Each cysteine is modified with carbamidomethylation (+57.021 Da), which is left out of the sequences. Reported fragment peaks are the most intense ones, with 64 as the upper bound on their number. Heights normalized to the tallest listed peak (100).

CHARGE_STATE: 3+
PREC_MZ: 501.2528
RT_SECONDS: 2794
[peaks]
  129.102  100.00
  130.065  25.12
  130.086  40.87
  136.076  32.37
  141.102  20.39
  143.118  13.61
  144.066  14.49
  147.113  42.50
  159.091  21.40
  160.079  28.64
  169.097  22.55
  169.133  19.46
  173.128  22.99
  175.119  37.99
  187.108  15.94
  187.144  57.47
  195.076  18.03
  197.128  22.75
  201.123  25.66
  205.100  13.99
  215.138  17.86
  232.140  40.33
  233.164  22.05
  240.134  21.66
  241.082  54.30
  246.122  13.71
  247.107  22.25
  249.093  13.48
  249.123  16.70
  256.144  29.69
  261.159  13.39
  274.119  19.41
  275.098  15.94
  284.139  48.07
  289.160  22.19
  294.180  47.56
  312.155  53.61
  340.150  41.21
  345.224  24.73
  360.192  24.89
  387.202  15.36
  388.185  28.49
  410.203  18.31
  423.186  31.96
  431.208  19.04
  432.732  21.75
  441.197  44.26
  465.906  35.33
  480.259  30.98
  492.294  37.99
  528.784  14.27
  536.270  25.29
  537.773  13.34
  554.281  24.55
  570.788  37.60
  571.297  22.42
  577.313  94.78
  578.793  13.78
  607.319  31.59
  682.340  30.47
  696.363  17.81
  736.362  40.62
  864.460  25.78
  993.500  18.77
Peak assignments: y1 (175.12); y2 (232.14); b2 (249.09); y3 (345.22); y7^2 (432.73); y4 (492.29); y9^2 (570.79); y5 (607.32); y6 (736.36); y7 (864.46); y8 (993.50)
Call: M(ox)TIFEKEN(deam)FIGR
Conf.: 99%
Alternatives: none close
Modified residues: oxidation on M1 and deamidation on N8
Chemical formula: C67H104N16O21S
Theoretical neutral mass: 1500.7283 Da
Bond coverage: 10 of 11
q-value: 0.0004
Source protein: Beta-crystallin A3 (CRYBA1, P05813)
Taxon: Homo sapiens
Neutral mass: 1500.737 Da
Residues the ladder does not order: M1-T2

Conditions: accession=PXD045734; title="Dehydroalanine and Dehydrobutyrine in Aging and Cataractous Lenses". Derived from Homo sapiens. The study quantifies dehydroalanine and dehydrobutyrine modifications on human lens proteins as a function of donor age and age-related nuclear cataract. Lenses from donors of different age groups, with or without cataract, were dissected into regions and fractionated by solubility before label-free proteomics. Sample conditions: material: lens fiber cells; extract: urea-insoluble fraction; lens region: inner nucleus. Proteolysis was carried out with trypsin. MS instrument: Q Exactive | fragmentation: HCD.